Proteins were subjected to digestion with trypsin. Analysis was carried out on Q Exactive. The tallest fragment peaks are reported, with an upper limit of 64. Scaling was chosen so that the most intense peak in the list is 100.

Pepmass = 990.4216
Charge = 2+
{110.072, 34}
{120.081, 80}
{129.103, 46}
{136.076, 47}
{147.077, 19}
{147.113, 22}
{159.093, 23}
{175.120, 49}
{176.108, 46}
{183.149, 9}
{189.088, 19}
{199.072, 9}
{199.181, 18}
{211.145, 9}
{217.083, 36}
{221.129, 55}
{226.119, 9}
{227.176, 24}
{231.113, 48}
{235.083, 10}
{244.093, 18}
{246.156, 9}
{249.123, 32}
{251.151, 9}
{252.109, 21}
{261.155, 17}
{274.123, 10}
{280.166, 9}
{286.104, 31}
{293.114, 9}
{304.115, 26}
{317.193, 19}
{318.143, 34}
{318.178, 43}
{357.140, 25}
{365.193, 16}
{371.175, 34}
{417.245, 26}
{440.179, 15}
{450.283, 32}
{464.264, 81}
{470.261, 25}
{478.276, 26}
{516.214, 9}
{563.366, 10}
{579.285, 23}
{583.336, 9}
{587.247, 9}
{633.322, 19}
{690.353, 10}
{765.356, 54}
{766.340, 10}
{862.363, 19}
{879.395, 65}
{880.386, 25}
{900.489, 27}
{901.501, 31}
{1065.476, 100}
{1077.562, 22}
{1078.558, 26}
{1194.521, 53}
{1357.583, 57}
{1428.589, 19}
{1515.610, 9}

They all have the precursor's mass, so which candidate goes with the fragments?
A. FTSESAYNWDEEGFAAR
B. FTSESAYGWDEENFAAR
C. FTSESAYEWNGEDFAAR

FTSESAYEWNGEDFAAR, candidate C. Matched b and y ions by option: 7 for A, 7 for B and 11 for C.

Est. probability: 99%
Interpreted peaks: 175.120 is y1 | 246.156 is y2 | 317.193 is y3 | 464.264 is y4 | 579.285 is y5 | 765.356 is y7 | 879.395 is y8 | 1065.476 is y9 | 1194.521 is y10 | 1357.583 is y11 | 249.123 is b2 | 862.363 is y8-NH3 | 231.113 is b2-H2O | 318.143 is b3-H2O | 221.129 is a2 | 189.088 is int(TS) | 199.072 is int(SE-H2O) | 217.083 is int(SE) | 286.104 is int(SES-H2O) | 293.114 is int(YE) | 304.115 is int(SES) | 120.081 is F immonium | 136.076 is Y immonium | 159.093 is W immonium